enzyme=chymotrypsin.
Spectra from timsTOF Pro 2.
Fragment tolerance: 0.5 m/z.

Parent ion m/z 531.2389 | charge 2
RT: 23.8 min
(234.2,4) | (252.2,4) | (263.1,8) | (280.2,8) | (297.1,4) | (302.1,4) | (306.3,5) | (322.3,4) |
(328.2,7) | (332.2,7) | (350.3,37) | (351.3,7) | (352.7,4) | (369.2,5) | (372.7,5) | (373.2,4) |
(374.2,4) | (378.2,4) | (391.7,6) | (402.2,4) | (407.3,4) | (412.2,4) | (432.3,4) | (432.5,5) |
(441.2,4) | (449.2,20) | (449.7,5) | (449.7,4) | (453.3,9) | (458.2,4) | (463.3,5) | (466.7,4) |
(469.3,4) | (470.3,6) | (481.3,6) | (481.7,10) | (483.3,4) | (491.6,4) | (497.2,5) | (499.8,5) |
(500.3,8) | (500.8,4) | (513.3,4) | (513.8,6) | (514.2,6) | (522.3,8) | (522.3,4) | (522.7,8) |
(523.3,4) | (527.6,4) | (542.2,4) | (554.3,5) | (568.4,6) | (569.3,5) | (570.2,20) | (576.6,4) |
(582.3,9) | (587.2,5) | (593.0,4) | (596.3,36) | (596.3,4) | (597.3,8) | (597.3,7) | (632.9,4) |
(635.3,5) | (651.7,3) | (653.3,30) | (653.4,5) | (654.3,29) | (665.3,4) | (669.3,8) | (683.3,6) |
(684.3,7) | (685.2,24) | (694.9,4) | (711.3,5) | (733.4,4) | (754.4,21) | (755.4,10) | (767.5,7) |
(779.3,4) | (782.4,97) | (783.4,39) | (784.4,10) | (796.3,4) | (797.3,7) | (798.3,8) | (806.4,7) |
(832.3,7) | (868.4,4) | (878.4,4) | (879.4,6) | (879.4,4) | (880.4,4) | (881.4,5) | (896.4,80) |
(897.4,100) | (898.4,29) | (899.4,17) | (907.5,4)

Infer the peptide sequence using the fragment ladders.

The neutral mass of the precursor (m/z 531.2389, 2+) is 1060.463 Da.

In the b series, reading runs from the N-terminus and begins at a proton (1.007):
b 350.3: +349.3 = a gap that may be W + Y (this step gives no order)
b 481.3: +131.0 = M
b 596.3: +115.0 = D
b 653.3: +57.0 = G
b 782.4: +129.1 = E
b 896.4: +114.0 = N
Step from the final b ion to the whole peptide (MH+ - H2O): 147.1 = F

These steps get as far as (349.3 Da)MDGENF, leaving the gaps open.

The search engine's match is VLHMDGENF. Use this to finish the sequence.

VLH accounts for the 349.3 gap (calc. 349.211).
Calculated mass 1060.465 Da; observed 1060.463 Da.

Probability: 0.99
Peaks accounted for: 263.1 (y(2)-NH3) | 280.2 (y(2)) | 322.3 (a(3)) | 332.2 (b(3)-H2O) | 350.3 (b(3)) | 351.3 (b(3) isotope) | 449.2 (y(4)-NH3) | 453.3 (a(4)) | 463.3 (b(4)-H2O) | 481.3 (b(4)) | 481.7 (y(8)²⁺) | 596.3 (b(5)) | 635.3 (b(6)-H2O) | 653.3 (b(6)) | 754.4 (a(7)) | 782.4 (b(7)) | 783.4 (b(7) isotope) | 832.3 (y(7)-NH3) | 878.4 (b(8)-H2O) | 879.4 (b(8)-NH3) | 896.4 (b(8))